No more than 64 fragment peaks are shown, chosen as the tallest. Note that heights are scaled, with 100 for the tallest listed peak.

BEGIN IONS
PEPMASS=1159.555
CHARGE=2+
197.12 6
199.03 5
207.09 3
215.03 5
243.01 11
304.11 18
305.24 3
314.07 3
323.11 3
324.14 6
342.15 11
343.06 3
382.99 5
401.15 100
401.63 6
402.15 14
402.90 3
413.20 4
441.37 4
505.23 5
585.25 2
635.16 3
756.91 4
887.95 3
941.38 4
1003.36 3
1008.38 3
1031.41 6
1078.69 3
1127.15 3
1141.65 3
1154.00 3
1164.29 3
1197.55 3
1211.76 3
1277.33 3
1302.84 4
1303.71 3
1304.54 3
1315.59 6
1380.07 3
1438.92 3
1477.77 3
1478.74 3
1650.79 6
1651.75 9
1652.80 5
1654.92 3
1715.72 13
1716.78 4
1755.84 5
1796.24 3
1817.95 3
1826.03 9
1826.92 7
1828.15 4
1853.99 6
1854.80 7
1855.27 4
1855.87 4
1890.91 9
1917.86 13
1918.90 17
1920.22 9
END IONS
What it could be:
1) ELVVYPADEPM[+15.9949]RESWVPPTS - favoured, 65%
2) ELVVYPADEPMRESW[+15.9949]VPPTS - outside chance, 20%
3) another sequence or form - outside chance, 15%
Precursor neutral mass: 2317.095 Da
Peaks accounted for for the leading candidate: y2 (207.09), a2 (215.03), b2 (243.01), y3 (304.11), a3 (314.07), b3-H2O (324.14), b3 (342.15), y4 (401.15), a4 (413.20), b4 (441.37), b16 (1917.86), b16 isotope (1918.90)

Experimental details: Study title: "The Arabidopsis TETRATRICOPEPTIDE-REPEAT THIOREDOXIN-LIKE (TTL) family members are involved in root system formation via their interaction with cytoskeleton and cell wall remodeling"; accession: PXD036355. The sample was prepared from Arabidopsis thaliana. Protein digestion was performed with trypsin. MS/MS acquired on Orbitrap Fusion. The fragment scans are low resolution (about ±0.5 m/z).